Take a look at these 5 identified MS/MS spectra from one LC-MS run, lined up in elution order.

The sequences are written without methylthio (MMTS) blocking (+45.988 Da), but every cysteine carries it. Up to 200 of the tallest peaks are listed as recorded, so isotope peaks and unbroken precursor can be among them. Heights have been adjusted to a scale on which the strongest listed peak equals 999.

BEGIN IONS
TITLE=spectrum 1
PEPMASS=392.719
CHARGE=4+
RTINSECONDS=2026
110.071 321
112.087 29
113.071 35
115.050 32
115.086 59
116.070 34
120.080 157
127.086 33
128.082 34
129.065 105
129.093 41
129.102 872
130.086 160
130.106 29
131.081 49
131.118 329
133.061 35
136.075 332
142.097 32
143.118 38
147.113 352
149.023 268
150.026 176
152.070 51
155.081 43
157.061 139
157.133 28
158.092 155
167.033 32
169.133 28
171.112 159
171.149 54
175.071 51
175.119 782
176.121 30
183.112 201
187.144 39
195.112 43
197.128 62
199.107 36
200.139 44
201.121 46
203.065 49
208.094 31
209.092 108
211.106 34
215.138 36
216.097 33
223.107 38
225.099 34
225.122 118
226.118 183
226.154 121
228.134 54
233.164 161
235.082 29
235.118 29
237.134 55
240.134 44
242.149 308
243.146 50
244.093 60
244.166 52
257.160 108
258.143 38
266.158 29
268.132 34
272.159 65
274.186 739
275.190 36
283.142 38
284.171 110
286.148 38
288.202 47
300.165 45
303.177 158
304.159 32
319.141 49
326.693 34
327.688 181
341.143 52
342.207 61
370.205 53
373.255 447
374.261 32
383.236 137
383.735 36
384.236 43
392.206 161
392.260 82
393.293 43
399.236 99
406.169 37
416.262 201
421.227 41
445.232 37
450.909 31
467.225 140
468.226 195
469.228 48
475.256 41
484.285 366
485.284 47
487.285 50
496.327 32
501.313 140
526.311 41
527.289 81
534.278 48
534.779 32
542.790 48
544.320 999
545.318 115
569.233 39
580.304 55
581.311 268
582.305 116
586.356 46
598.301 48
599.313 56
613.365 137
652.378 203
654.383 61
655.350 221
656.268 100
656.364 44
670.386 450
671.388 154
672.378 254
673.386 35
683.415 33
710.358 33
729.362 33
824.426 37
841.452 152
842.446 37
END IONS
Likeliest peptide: LNKNEKPQDQVVR, 99%
Monoisotopic mass: 1566.8478 Da | Species: Saccharomyces cerevisiae | Measured neutral mass: 1566.847 Da | Stretches of unproven order: L1-N2, K3-E5, P7-D9
Ion assignments: 112.087 imm. R-NH3 | 158.092 y1-NH3 | 175.119 y1 | 176.121 y1 M+1 | 200.139 a2 | 211.106 b2-NH3 | 228.134 b2 | 257.160 y2-NH3 | 274.186 y2 | 275.190 y2 M+1 | 341.143 PQD internal | 373.255 y3 | 374.261 y3 M+1 | 421.227 y7 2+ | 484.285 y4-NH3 | 485.284 y4-NH3 M+1 | 501.313 y4 | 534.278 b9 2+ | 534.779 b9 2+ M+1 | 598.301 b10 2+ | 599.313 b5 | 824.426 y7-NH3 | 841.452 y7

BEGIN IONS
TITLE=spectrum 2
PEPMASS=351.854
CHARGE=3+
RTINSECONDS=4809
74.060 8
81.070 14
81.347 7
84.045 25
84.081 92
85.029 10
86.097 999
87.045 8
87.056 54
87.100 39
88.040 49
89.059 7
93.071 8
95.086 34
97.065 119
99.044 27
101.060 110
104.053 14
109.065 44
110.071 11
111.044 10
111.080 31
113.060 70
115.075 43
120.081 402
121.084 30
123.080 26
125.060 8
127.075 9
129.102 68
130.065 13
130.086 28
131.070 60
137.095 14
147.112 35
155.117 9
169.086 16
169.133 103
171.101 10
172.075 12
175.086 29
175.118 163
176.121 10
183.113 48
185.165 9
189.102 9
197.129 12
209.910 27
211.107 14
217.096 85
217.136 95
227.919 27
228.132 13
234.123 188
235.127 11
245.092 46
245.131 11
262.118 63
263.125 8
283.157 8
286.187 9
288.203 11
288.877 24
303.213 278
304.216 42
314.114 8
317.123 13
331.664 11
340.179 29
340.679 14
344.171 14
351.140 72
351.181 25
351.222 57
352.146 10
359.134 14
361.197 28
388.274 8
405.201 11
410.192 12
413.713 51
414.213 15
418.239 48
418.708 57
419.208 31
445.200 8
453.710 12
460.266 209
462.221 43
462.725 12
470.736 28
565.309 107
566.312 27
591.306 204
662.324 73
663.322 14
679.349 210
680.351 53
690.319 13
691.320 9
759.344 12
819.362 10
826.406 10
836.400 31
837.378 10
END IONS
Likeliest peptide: LNFNFDKR, 99%
Monoisotopic mass: 1052.5403 Da | Species: Saccharomyces cerevisiae | Measured neutral mass: 1052.540 Da | Stretches of unproven order: none
Ion assignments: 84.081 imm. K-NH3 | 86.097 imm. L/I | 87.056 imm. N | 87.100 imm. L/I M+1 | 88.040 imm. D | 120.081 imm. F | 121.084 imm. F M+1 | 175.118 y1 | 176.121 y1 M+1 | 211.107 b2-NH3 | 228.132 b2 | 234.123 NF-CO internal | 235.127 NF-CO internal M+1 | 262.118 NF internal | 283.157 y4 2+ | 286.187 y2-NH3 | 303.213 y2 | 304.216 y2 M+1 | 331.664 y5-NH3 2+ | 340.179 y5 2+ | 340.679 y5 2+ M+1 | 405.201 y6-NH3 2+ | 413.713 y6 2+ | 414.213 y6 2+ M+1 | 418.239 y3 | 462.221 y7-NH3 2+ | 462.725 y7-NH3 2+ M+1 | 470.736 y7 2+ | 565.309 y4 | 566.312 y4 M+1 | 662.324 y5-NH3 | 663.322 y5-NH3 M+1 | 679.349 y5 | 680.351 y5 M+1 | 826.406 y6

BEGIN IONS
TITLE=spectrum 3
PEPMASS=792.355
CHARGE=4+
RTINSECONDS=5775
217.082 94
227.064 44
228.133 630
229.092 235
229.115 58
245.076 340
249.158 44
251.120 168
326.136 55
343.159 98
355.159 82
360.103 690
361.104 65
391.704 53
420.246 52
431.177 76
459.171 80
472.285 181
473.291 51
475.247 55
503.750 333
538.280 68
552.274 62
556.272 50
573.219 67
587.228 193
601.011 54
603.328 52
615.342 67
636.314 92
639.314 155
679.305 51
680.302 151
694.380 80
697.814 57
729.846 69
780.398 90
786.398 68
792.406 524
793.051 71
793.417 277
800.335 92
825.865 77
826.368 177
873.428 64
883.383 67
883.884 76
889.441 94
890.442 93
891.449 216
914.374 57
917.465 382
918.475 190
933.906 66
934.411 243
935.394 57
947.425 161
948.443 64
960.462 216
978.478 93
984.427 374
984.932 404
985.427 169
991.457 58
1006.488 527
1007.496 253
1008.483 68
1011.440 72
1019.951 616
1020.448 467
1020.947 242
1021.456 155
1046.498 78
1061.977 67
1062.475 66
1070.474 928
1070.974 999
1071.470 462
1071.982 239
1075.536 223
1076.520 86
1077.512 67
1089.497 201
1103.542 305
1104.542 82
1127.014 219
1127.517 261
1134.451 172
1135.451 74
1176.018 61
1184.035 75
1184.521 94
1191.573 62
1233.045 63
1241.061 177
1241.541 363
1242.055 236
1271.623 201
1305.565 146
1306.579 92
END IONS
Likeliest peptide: NIDEDVNNLTATTDEEDRDPESQKFDR, 99%
Monoisotopic mass: 3165.3970 Da | Species: Saccharomyces cerevisiae | Measured neutral mass: 3165.391 Da | Stretches of unproven order: N1-I2, E4-D5, E15-D17, R18-D19, P20-E21, S22-R27
Ion assignments: 217.082 TD internal | 227.064 DE-H2O internal | 228.133 b2 | 229.092 NN internal | 245.076 DE internal | 326.136 b3-NH3 | 343.159 b3 | 360.103 DED internal | 361.104 DED internal M+1 | 459.171 DEDV internal | 503.750 y8 2+ | 587.228 b5 | 639.314 y10 2+ | 680.302 y17 3+ | 780.398 y6 | 800.335 b7 | 825.865 y13 2+ | 883.383 y14 2+ | 883.884 y14 2+ M+1 | 914.374 b8 | 933.906 y15 2+ | 984.427 y16 2+ | 984.932 y16 2+ M+1 | 985.427 y16 2+ M+2 | 1006.488 y8 | 1007.496 y8 M+1 | 1011.440 y17-NH3 2+ | 1019.951 y17 2+ | 1020.448 y17 2+ M+1 | 1020.947 y17 2+ M+2 | 1021.456 y17 2+ M+3 | 1070.474 y18 2+ | 1070.974 y18 2+ M+1 | 1071.470 y18 2+ M+2 | 1127.014 y19 2+ | 1127.517 y19 2+ M+1 | 1184.035 y20 2+ | 1241.061 y21 2+

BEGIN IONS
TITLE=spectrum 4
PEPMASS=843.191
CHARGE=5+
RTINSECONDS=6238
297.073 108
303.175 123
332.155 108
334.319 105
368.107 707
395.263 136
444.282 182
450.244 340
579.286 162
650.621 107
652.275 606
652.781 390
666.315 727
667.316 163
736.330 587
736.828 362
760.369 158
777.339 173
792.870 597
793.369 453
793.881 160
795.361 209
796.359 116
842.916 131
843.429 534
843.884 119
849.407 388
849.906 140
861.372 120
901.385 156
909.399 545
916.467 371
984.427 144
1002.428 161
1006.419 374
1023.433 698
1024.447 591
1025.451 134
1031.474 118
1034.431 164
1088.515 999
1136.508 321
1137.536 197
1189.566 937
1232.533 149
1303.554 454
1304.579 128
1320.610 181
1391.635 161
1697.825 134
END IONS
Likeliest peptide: LHQESEHANEQPAIIPQKDSSEETFTELNNESEFQR, 90%
Monoisotopic mass: 4210.9316 Da | Species: Saccharomyces cerevisiae | Measured neutral mass: 4210.919 Da | Stretches of unproven order: L1-H7, A8-Q11, P12-A13, P16-L28, Q35-R36
Ion assignments: 303.175 y2 | 395.263 PAII internal | 450.244 y3 | 579.286 y4 | 652.275 b11 2+ | 652.781 b11 2+ M+1 | 666.315 y5 | 667.316 y5 M+1 | 736.330 b13 2+ | 736.828 b13 2+ M+1 | 777.339 y6-H2O | 792.870 b14 2+ | 793.369 b14 2+ M+1 | 795.361 y6 | 796.359 y6 M+1 | 849.407 b15 2+ | 849.906 b15 2+ M+1 | 861.372 b7 | 909.399 y7 | 1006.419 y8-NH3 | 1023.433 y8 | 1136.508 y19-H2O 2+ | 1303.554 b11 | 1697.825 b15

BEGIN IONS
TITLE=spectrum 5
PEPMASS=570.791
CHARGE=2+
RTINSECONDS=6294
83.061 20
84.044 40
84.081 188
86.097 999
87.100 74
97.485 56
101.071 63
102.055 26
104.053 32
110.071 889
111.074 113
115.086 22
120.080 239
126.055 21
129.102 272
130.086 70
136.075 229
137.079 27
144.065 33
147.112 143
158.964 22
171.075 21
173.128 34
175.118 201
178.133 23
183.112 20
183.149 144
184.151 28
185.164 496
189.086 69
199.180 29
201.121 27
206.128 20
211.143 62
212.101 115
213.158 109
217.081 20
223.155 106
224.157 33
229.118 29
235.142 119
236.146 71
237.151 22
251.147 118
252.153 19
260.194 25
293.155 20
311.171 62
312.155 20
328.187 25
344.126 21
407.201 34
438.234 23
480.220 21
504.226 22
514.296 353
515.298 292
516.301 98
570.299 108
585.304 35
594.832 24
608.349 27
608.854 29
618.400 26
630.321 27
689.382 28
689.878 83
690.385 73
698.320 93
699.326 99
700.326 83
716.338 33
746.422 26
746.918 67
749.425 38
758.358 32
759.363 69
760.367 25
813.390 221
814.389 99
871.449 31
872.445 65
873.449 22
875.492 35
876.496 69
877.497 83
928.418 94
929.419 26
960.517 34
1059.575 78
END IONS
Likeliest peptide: LVDPMFQYK, 99%
Monoisotopic mass: 1139.5685 Da | Species: Saccharomyces cerevisiae | Measured neutral mass: 1139.567 Da | Stretches of unproven order: L1-V2, Q7-Y8
Ion assignments: 84.044 imm. Q-NH3 | 84.081 imm. K-NH3 | 86.097 imm. L/I | 87.100 imm. L/I M+1 | 101.071 imm. Q | 104.053 imm. M | 120.080 imm. F | 129.102 y1-H2O | 130.086 y1-NH3 | 136.075 imm. Y | 137.079 imm. Y M+1 | 147.112 y1 | 185.164 a2 | 213.158 b2 | 293.155 y4 2+ | 312.155 VDP internal | 328.187 b3 | 344.126 DPM internal | 407.201 y6 2+ | 438.234 y3 | 504.226 PMFQ internal | 585.304 y4 | 699.326 y5-NH3 | 700.326 y5-NH3 M+1 | 716.338 y5 | 813.390 y6 | 814.389 y6 M+1 | 928.418 y7 | 929.419 y7 M+1

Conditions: Species of origin: Saccharomyces cerevisiae. The proteins underwent trypsin digestion. Acquisition was done on Q Exactive.